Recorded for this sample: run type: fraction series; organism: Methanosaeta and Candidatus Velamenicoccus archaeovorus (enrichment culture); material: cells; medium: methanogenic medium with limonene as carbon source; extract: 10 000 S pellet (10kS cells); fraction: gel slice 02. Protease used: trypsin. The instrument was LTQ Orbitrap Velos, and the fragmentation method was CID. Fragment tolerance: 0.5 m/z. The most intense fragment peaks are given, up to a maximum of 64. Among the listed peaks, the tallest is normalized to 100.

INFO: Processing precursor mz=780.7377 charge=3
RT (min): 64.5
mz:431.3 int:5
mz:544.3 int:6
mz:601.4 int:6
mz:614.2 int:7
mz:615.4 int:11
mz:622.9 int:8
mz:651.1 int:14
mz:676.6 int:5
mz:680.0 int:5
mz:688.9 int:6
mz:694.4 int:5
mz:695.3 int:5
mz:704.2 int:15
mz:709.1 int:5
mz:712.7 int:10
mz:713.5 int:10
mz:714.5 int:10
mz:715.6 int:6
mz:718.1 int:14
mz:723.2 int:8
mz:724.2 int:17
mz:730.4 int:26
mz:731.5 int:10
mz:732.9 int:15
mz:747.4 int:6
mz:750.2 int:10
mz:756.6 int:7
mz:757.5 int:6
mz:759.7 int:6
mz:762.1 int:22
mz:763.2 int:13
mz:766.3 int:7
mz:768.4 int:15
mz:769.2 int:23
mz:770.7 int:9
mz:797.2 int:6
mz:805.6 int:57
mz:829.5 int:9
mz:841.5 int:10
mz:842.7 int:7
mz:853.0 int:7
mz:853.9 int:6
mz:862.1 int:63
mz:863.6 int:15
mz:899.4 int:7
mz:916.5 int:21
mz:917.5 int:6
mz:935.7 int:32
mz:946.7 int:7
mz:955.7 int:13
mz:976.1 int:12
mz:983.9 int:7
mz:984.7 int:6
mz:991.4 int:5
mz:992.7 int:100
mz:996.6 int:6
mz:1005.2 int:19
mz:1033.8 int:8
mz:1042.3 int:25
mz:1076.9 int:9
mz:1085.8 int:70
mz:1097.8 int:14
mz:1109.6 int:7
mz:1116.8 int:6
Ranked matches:
- GLSVNFISDYKAESVDALVGQK - secure
Chemical formula: C104H166N26O35
Explained intensity: 60%
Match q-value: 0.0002
Measured neutral mass: 2339.191 Da
Residues the ladder does not order: G1-L2, S8-Y10, A12-E13, G20-Q21
Ions assigned: y4 (431.3), y5 (544.3), y6 (615.4), y12++ (622.9), y20+++ (724.2), y7 (730.4), b14++ (756.6), y14++ or y21+++ (762.1), y15++ (805.6), y8 (829.5), y16++ (862.1), b16++ (863.6), y9 (916.5), y9 isotope (917.5), y17++ (935.7), b18++ (955.7), y18++ (992.7), b19++ (1005.2), y19++ (1042.3), y20++ (1085.8), b21++ (1097.8), y11 (1116.8)